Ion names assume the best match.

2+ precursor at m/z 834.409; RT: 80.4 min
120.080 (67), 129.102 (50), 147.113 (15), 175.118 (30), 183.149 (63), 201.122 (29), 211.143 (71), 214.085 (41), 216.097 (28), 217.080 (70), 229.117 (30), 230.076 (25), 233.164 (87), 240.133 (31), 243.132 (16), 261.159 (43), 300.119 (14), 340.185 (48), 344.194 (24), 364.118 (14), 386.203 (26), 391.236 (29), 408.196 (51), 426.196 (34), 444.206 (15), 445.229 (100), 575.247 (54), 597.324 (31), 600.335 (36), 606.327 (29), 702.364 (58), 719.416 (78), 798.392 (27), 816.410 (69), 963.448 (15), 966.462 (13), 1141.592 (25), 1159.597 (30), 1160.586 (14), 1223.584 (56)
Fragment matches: 445.229 = y4 | 702.364 = y6 | 261.159 = b2 | 408.196 = b3 | 966.462 = b8 | 1223.584 = b10 | 217.080 = y2-H2O | 344.194 = b3-CH4SO | 1159.597 = b10-CH4SO | 233.164 = a2 | 340.185 = EPL internal | 364.118 = M(ox)SE internal | 386.203 = QKE internal | 120.080 = F immonium
Peptide matches:
  LFM(ox)SETLQKEPLES, probability 90%
Matched intensity: 43%
Cleavages seen: 4 of 13
Neutral mass: 1666.803 Da
Order not fixed by the main ion series: L1-F2, S4-Q8, K9-E10, P11-S14

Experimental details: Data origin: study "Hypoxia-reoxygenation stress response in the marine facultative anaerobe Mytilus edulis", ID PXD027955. Species sampled: Mytilus edulis. Conditions of this sample: material: digestive gland mitochondria; extract: phosphoprotein enrichment; treatment: normoxic control. The digestion used trypsin. Which instrument? Q Exactive.